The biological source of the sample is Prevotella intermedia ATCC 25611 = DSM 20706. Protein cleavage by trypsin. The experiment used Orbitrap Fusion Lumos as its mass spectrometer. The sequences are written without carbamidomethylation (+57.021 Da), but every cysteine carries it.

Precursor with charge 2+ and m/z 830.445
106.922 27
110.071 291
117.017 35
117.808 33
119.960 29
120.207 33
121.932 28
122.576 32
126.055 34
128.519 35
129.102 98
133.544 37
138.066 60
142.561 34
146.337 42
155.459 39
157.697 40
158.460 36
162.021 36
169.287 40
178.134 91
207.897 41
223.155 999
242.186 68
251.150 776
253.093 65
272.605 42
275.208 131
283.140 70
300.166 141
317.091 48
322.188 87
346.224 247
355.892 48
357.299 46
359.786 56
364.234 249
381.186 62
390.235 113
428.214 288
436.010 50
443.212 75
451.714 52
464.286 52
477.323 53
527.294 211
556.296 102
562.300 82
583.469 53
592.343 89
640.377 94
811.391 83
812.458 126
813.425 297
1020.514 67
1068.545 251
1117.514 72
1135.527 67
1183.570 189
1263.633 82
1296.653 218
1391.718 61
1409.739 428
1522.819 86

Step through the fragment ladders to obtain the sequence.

Converting the precursor at m/z 830.445 (2+) to neutral mass gives 1658.875 Da.

y series (read from the C-terminus; start 19.018, water plus a proton):
y2 275.208: +256.190 = a gap consistent with K + K
y3 390.235: +115.027 = D
y4 527.294: +137.059 = H
y5 640.377: +113.083 = L/I
y? 1068.545: +428.168 = residues not identified by this step
y? 1183.570: +115.025 = D
y? 1296.653: +113.083 = L/I
y? 1409.739: +113.086 = L/I
y? 1522.819: +113.080 = L/I
From: last y ion; to: whole peptide (MH+); difference: 137.06 = H

b-ion series, N-terminus onward, starting at 1.007 (a proton):
b2 251.150: +250.143 = tentatively H + L/I, order unknown
b3 364.234: +113.084 = L/I
b4 477.323: +113.089 = L/I
b5 592.343: +115.020 = D
b? 1020.514: +428.171 = residues not identified by this step

Reading, N- to C-terminus: HLLLD[428.171]LHD[256.190] (unresolved stretches are given as masses). Each L may be isoleucine.

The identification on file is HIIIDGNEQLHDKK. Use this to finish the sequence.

428.171: GNEQ, 428.166 by calculation
256.190: KK, 256.190 by calculation
Whole peptide: calculated 1658.874 Da, measured 1658.875.

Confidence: 99%
Peak identities: y2 +KK (275.208), y3 +D (390.235), y4 +H (527.294), y5 +L (640.377), y9 (1068.545), y10 +D (1183.570), y11 +I (1296.653), y12 +I (1409.739), y13 +I (1522.819), b2 +HI (251.150), b3 +I (364.234), b4 +I (477.323), b5 +D (592.343), b9 (1020.514), y1-18 (129.102), y12-18 (1391.718), b3-18 (346.224), a2 (223.155), internal HD (253.093), internal HDK (381.186), H immonium (110.071)